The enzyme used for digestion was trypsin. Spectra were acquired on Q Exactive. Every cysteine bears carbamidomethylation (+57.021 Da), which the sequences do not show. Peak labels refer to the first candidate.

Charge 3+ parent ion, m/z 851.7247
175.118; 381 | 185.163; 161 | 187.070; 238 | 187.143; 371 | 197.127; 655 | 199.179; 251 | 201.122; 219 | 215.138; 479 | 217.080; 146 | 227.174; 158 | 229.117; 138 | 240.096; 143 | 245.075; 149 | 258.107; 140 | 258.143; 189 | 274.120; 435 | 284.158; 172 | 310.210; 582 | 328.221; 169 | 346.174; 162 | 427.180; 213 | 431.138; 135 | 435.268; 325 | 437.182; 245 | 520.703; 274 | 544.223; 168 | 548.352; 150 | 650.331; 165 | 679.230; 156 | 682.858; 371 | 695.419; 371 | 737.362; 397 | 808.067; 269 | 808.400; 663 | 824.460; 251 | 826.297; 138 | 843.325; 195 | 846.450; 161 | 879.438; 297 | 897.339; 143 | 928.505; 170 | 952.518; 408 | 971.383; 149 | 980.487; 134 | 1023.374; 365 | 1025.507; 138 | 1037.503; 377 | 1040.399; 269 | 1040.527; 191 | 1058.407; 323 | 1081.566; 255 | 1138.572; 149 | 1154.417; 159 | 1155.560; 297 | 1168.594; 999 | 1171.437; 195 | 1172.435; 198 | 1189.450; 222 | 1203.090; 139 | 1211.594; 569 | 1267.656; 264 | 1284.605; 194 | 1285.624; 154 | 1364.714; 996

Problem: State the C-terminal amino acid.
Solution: Arginine, R.

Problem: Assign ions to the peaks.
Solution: 175.118 [y1]; 435.268 [y3]; 548.352 [y4]; 695.419 [y5]; 824.460 [y6]; 952.518 [y7]; 1081.566 [y8]; 1168.594 [y9]; 1267.656 [y10]; 1364.714 [y11]; 682.858 [y11(2+)]; 843.325 [b7]; 971.383 [b9]; 1058.407 [b10]; 1189.450 [b11]; 679.230 [b6-17]; 826.297 [b7-17]; 897.339 [b8-17]; 1040.399 [b10-18]; 520.703 [b10-18(2+)]; 1171.437 [b11-18]; 1172.435 [b11-17]; 284.158 [internal-PVS]

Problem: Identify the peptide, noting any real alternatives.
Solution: {"QGEHDEFAGSMPVSEQEFIFIR": 0.99}

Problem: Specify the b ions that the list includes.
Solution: b7, b9, b10 and b11.

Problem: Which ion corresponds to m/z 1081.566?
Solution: Peak m/z 1081.566 -> y8: the last 8 residues (EQEFIFIR), charge 1+.

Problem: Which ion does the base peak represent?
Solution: What appears at m/z 1168.594 is y9, namely the last 9 residues (SEQEFIFIR), charge 1+.